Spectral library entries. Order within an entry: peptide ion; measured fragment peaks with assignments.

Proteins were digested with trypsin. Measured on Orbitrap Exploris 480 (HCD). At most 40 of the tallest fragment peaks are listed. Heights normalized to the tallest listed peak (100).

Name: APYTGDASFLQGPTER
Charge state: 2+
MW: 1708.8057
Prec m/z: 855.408
No.	Mass	Relative [%]	annotation
1	101.0708	17	imm. Q
2	129.1023	32
3	136.0756	53	imm. Y
4	141.1023	35	a2
5	147.1124	21
6	169.0969	48	b2
7	175.1192	23	y1
8	203.0661	24
9	214.1200	18
10	227.1025	22
11	233.1302	16
12	298.1395	19
13	504.2449	100
14	522.2571	16
15	559.2842	33	y5
16	612.3721	69
17	615.2738	16
18	687.3409	23	y6
19	748.8606	43
20	795.3633	23
21	800.4223	20	y7
22	819.8925	17	y15^2
23	820.3943	27	y15^2+i
24	827.5065	16
25	837.4703	16
26	838.4235	41
27	846.4152	16	precursor-H2O^2
28	846.9091	28
29	1009.4584	49
30	1034.5222	33	y9
31	1061.5330	16
32	1105.5598	25	y10
33	1122.5472	62
34	1162.5953	28
35	1236.6360	17
36	1270.6069	18
37	1277.6141	41	y12
38	1322.6584	16
39	1378.6598	45	y13
40	1541.7222	26	y14
Chance of being right: 99%

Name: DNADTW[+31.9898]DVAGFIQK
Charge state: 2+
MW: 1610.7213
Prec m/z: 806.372
No.	Mass	Relative [%]	annotation
1	101.0708	71	imm. Q
2	102.0548	19
3	120.0652	34
4	120.0804	43	imm. F
5	129.1020	36	y1-H2O
6	130.0862	21	y1-NH3
7	147.1127	43	y1
8	157.1332	23
9	211.1434	21
10	219.1126	20
11	230.0761	100	b2
12	230.1124	50
13	245.1281	29
14	257.1597	24	y2-H2O
15	258.1440	38	y2-NH3
16	275.1711	39	y2
17	301.1136	28	b3
18	347.1696	58
19	388.2548	26	y3
20	592.3459	44	y5
21	663.3823	59	y6
22	749.3718	34
23	762.4542	31	y7
24	877.4791	42	y8
25	949.4686	51
26	1023.5753	20
27	1036.4954	35
28	1050.5822	20
29	1077.5389	20	y9-H2O
30	1095.5391	28	y9
31	1118.1221	19
32	1149.6599	20
33	1151.5306	61
34	1153.5458	28
35	1154.5450	34
36	1165.3026	25
37	1196.5902	26	y10
38	1264.6073	32
39	1265.6118	33
40	1311.6171	31	y11
Chance of being right: 90%

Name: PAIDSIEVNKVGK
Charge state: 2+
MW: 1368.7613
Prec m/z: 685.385
No.	Mass	Relative [%]	annotation
1	104.0528	55
2	120.0807	100
3	129.1021	50	y1-H2O
4	136.0756	37
5	147.1128	41	y1
6	173.1284	78
7	183.1492	100
8	185.1642	32
9	201.1236	60
10	204.1346	24	y2
11	211.1440	49
12	213.1595	26
13	228.1340	49
14	233.1646	79
15	260.1060	40
16	261.1594	34
17	340.1871	25
18	385.1716	46
19	427.2180	28
20	484.2403	86	b5
21	595.3075	38
22	597.3290	49	b6
23	599.3318	68
24	644.4164	29
25	668.3582	41
26	728.9052	35
27	733.3198	25
28	753.4637	27
29	773.4515	63	y7
30	781.3204	40
31	787.4404	45
32	793.4256	54
33	797.3143	59
34	889.4375	26
35	894.4092	25
36	898.4916	80
37	910.4075	57
38	973.5698	24	y9
39	1088.5957	48	y10
40	1369.7738	34	precursor
Chance of being right: 98%

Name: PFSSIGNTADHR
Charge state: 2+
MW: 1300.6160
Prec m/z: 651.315
No.	Mass	Relative [%]	annotation
1	120.0807	30	imm. F
2	129.1023	18
3	136.0756	23
4	175.1189	29	y1
5	189.0865	9
6	217.1334	89	a2
7	235.1071	8	internal FS
8	245.1283	45	b2
9	278.1137	12
10	312.1776	100	y2
11	332.1606	23	b3
12	386.2156	10
13	401.1815	23	b4-H2O
14	407.1537	18
15	419.1928	18	b4
16	504.2819	11
17	514.2665	10	b5-H2O
18	517.2532	8
19	527.2820	11
20	529.2544	13	y10^2
21	588.3361	13
22	591.2803	36
23	599.2903	10	y5
24	602.7866	10	y11^2
25	618.3019	19
26	623.3628	25
27	642.3104	14	precursor-H2O^2
28	642.8081	19	precursor-NH3^2
29	690.3486	10
30	713.3308	13	y6
31	731.3884	12
32	770.3535	83	y7
33	797.4146	47
34	853.4098	8
35	883.4383	24	y8
36	968.4396	9
37	970.4698	29	y9
38	990.4529	11	b10
39	1057.5017	79	y10
40	1204.5719	21	y11
Chance of being right: 99%